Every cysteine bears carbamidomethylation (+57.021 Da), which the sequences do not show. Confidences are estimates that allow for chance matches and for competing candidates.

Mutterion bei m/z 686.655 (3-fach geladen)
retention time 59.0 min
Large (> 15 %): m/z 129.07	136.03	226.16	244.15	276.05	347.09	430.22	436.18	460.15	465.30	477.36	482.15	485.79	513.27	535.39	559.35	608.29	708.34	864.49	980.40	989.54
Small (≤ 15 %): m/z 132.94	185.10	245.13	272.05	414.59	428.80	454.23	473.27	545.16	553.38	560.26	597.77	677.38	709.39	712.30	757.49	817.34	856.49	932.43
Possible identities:
* CDALFKGTSVDGVYDADPK (very high)
Mods: only the fixed ones; Calculated monoisotopic mass: 2056.9412 Da; Explained intensity: 54%; Cleavages seen: 9 of 18
Fragment ions: 129.07: y1-18, 132.94: a1, 136.03: Y immonium, 226.16: y2-18, 244.15: y2, 276.05: b2, 347.09: b3, 430.22: y4, 460.15: b4, 545.16: y5, 597.77: b11^2, 708.34: y6, 709.39: y6 M+1, 757.49: b14^2, 856.49: y16^2, 864.49: y8, 980.40: b9

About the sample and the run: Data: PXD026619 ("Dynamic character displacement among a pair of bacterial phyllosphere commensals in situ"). The study covers Rhizobium sp. Leaf68 and Sphingomonas sp. Leaf257. Protein cleavage by trypsin. These are HCD spectra acquired on Orbitrap Fusion. Fragment m/z values are accurate only to about 0.5.